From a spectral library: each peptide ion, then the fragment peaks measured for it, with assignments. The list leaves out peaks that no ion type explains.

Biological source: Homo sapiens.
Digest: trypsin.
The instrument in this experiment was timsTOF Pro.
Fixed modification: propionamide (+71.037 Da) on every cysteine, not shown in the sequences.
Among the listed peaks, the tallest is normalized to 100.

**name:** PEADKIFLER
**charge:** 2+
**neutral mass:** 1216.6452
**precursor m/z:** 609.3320
1120.595 (rel. 45) "y9";
991.556 (rel. 91) "y8";
920.522 (rel. 31) "y7";
903.485 (rel. 14) "y7-NH3";
805.499 (rel. 44) "y6";
677.398 (rel. 100) "y5";
654.348 (rel. 25) "b6";
636.339 (rel. 12) "b6-H2O";
564.316 (rel. 76) "y4";
560.800 (rel. 13) "y9++";
551.801 (rel. 25) "y9-H2O++";
541.259 (rel. 15) "b5";
413.171 (rel. 19) "b4";
403.248 (rel. 16) "y6++";
227.103 (rel. 28) "b2"
Chance of being right: 99%